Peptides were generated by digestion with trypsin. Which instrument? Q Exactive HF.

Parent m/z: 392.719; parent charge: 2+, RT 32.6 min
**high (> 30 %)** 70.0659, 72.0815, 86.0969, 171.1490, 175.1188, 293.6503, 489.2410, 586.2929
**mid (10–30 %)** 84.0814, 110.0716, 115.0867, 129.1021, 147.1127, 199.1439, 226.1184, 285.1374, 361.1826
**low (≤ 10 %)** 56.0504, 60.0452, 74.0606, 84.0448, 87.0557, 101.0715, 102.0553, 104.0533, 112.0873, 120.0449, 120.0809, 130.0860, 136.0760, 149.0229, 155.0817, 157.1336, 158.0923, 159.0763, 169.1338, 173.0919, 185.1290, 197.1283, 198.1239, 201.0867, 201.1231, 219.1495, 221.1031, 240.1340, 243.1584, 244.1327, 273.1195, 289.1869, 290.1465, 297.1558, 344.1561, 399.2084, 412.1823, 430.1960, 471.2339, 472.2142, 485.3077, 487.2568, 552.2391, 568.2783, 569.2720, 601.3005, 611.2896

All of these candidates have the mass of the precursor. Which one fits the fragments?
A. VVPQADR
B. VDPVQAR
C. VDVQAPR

Selected: A, VVPQADR. Matched b and y ions: 7 for A, 1 for B and 1 for C.

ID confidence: 99%
Fragment ions: 70.07 [immonium P], 72.08 [immonium V], 84.04 [immonium Q-NH3], 101.07 [immonium Q], 112.09 [immonium R-NH3], 158.09 [y1-NH3], 169.13 [VP-CO internal], 171.15 [a2], 175.12 [y1], 197.13 [VP internal], 198.12 [PQ-CO internal], 199.14 [b2], 226.12 [PQ internal], 273.12 [y2-NH3], 285.14 [y5-NH3++], 290.15 [y2], 293.65 [y5++], 297.16 [PQA internal], 344.16 [y3-NH3], 361.18 [y3], 412.18 [PQAD internal], 471.23 [y4-H2O], 472.21 [y4-NH3], 489.24 [y4], 568.28 [y5-H2O], 569.27 [y5-NH3], 586.29 [y5]